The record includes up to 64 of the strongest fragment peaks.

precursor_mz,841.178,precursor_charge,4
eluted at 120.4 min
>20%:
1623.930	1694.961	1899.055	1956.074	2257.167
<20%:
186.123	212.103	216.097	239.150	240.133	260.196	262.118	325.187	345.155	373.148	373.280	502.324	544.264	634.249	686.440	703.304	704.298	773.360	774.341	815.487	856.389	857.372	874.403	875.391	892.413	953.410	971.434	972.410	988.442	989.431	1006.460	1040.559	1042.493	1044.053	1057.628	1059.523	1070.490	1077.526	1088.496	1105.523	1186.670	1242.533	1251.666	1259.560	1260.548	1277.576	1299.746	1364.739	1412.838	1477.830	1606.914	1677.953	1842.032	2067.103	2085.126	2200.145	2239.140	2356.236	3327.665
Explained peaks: 260.196 = y2 | 373.280 = y3 | 502.324 = y4 | 686.440 = y6 | 815.487 = y7 | 1057.628 = y9 | 1186.670 = y10 | 1299.746 = y11 | 1412.838 = y12 | 1623.930 = y14 | 1694.961 = y15 | 1842.032 = y16 | 1899.055 = y17 | 1956.074 = y18 | 2085.126 = y19 | 2200.145 = y20 | 2257.167 = y21 | 2356.236 = y22 | 892.413 = b8 | 1006.460 = b9 | 1105.523 = b10 | 1277.576 = b12 | 1606.914 = y14-NH3 | 1677.953 = y15-NH3 | 2067.103 = y19-H2O | 2239.140 = y21-H2O | 239.150 = b2-H2O | 240.133 = b2-NH3 | 703.304 = b6-NH3 | 773.360 = b7-H2O | 774.341 = b7-NH3 | 874.403 = b8-H2O | 875.391 = b8-NH3 | 988.442 = b9-H2O | 989.431 = b9-NH3 | 1088.496 = b10-NH3 | 544.264 = b10-H2O^2 | 1259.560 = b12-H2O | 1260.548 = b12-NH3 | 1077.526 = a10 | 212.103 = internal-PN | 216.097 = internal-TN | 262.118 = internal-GGF | 325.187 = internal-PNI
Putative IDs:
  QKYGQDATNVGDEGGFAPNILENKEALELLK 99%
Calculated monoisotopic mass: 3360.6838 Da | Intensity explained: 90% | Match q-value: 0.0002 | Precursor neutral mass: 3360.683 Da

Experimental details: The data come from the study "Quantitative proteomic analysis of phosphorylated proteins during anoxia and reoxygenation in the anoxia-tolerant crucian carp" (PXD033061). The biological material was derived from Carassius carassius. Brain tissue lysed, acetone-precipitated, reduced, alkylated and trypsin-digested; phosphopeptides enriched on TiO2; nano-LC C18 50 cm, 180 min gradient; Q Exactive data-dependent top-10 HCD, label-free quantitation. The sample: material: brain; extract: phosphopeptides (TiO2 enrichment). The protease here was trypsin. Instrument for these spectra: Q Exactive.